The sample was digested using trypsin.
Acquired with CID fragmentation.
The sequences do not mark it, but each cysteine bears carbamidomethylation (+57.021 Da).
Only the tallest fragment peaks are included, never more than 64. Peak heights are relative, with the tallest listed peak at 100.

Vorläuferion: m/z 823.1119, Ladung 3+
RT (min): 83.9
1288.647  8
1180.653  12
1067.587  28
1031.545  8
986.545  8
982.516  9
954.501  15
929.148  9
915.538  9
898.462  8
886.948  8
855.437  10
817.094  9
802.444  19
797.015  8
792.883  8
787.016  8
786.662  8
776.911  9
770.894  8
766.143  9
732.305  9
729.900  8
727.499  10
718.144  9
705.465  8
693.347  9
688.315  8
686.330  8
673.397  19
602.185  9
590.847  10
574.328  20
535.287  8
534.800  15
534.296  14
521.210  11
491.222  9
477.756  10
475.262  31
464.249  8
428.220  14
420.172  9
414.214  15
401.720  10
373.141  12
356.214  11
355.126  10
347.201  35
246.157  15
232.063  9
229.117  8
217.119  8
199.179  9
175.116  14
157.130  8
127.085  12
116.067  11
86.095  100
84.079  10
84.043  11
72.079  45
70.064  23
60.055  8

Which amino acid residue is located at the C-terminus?
Arginine (R)

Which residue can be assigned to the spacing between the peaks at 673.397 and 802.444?
The gap comes to 129.047. The residue that fits is glutamate (E), residue mass 129.043.

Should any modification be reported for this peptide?
None.

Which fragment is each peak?
imm. V at 72.079 | imm. L/I at 86.095 | y(1) at 175.116 | internal-DL at 229.117 | y(2) at 246.157 | y(3) at 347.201 | y(7)++ at 401.720 | b(8)++ at 428.220 | y(4) at 475.262 | b(9)++ at 477.756 | b(10)++ at 534.296 | b(10)++ isotope at 534.800 | y(5) at 574.328 | b(11)++ at 590.847 | y(6) at 673.397 | b(14)++ at 776.911 | y(7) at 802.444 | precursor-H2O+++ at 817.094 | b(8) at 855.437 | y(8) at 915.538 | b(9) at 954.501 | b(10) at 1067.587 | b(11) at 1180.653

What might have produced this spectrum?
LADRGENVVLIEQDLEVVQTAR, 99%

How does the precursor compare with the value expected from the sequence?
Compared with the calculated m/z (823.1099), the error amounts to +2.5 ppm.